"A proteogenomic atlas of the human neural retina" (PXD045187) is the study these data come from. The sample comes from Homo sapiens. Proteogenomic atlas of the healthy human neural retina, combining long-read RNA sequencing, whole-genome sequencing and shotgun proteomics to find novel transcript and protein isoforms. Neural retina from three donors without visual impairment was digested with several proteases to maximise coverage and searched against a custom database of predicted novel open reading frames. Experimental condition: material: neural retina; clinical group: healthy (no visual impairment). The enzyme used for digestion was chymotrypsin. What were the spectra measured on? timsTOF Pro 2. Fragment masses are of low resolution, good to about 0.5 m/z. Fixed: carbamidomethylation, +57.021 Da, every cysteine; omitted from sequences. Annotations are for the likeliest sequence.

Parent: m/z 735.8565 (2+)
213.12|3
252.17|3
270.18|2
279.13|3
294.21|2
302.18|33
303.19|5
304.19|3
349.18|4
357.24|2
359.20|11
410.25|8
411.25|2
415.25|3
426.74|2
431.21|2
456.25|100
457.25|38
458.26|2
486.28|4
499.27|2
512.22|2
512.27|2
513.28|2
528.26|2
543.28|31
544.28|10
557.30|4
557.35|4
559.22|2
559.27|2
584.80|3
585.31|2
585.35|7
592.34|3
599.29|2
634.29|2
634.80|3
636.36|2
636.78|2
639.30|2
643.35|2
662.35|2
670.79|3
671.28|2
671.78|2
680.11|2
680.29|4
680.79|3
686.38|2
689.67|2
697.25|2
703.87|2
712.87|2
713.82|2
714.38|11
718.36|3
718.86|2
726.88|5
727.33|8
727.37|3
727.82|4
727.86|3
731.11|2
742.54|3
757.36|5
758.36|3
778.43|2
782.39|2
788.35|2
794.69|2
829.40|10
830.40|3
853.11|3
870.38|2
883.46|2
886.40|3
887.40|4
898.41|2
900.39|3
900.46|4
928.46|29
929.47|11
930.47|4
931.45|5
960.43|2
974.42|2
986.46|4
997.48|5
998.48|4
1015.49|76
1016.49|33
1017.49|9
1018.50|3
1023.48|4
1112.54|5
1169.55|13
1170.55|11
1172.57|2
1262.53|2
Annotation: y2 = 302.18; y3 = 359.20; y4 = 456.25; y4 isotope = 457.25; b4 = 486.28; y5 = 543.28; y5 isotope = 544.28; a5 = 557.30; b5 = 585.35; a6 = 686.38; b6-NH3 = 697.25; b6 = 714.38; precursor-H2O++ = 726.88; y7 = 757.36; y7 isotope = 758.36; b7 = 829.40; b7 isotope = 830.40; y8 = 886.40; a8 = 900.46; b8 = 928.46; b8 isotope = 929.47; b9-H2O = 997.48; b9 = 1015.49; b9 isotope = 1016.49; b10 = 1112.54; b11 = 1169.55; b11 isotope = 1170.55
Best hit: KVEEVEDVSPGPW
ID confidence: 99%
Mods: none
Molecular formula: C66H99N15O23
Calculated monoisotopic mass: 1469.7038 Da
Mass error: -3.7 ppm
Backbone bonds with an ion: 8 of 12
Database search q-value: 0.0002
From protein: Synemin (SYNM, O15061)
Location: 769-781
Species: Homo sapiens